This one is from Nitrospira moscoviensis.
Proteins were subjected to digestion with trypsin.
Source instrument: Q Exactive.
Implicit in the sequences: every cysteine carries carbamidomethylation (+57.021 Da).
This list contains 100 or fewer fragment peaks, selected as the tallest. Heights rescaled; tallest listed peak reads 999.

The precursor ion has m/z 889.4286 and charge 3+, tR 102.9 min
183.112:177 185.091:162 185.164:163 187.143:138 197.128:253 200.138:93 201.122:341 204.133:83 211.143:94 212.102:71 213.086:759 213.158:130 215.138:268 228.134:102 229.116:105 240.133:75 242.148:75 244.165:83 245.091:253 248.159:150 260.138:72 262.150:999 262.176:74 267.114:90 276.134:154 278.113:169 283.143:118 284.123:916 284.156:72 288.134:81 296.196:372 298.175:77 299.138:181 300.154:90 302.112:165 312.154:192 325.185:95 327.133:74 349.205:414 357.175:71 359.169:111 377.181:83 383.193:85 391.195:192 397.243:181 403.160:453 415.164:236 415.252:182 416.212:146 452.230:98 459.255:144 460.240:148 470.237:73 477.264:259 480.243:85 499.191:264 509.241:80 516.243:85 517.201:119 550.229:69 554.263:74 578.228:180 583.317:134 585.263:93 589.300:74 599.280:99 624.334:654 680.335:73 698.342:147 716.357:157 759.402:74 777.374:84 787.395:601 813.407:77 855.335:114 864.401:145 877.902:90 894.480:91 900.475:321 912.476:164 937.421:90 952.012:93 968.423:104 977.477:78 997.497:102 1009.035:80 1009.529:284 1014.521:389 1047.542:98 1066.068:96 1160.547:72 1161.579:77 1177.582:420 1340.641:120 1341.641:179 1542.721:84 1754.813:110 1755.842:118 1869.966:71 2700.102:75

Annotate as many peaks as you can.
183.112 -> b(2)-H2O, 201.122 -> b(2), 248.159 -> y(2), 284.123 -> int(PDA), 296.196 -> b(3)-H2O, 312.154 -> int(DPV), 349.205 -> y(3), 359.169 -> int(FQT-H2O), 377.181 -> int(FQT), 383.193 -> int(VPDA), 391.195 -> int(YNL), 397.243 -> b(4)-H2O, 403.160 -> int(TWD), 415.164 -> int(PDAM), 415.252 -> b(4), 459.255 -> y(4)-H2O, 460.240 -> y(4)-NH3, 477.264 -> y(4), 480.243 -> int(PVPDA), 516.243 -> int(ITWD), 578.228 -> int(PDAMY), 583.317 -> b(5)-H2O, 589.300 -> y(9)++, 624.334 -> y(5), 698.342 -> b(6)-H2O, 716.357 -> b(6), 787.395 -> y(6), 813.407 -> b(7), 877.902 -> y(14)++, 900.475 -> y(7), 912.476 -> b(8), 997.497 -> y(8)-NH3, 1009.529 -> b(9), 1014.521 -> y(8), 1160.547 -> y(9)-NH3, 1177.582 -> y(9), 1340.641 -> y(10), 1341.641 -> y(10) isotope, 1542.721 -> y(12), 1754.813 -> y(14)

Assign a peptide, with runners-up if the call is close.
VTITWDPVPDAMYYNLYFQTTK
Certainty: 99%

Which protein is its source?
Putative NHL repeat protein (NITMOv2_1342, A0A0K2G9Z7), residues 55 to 76.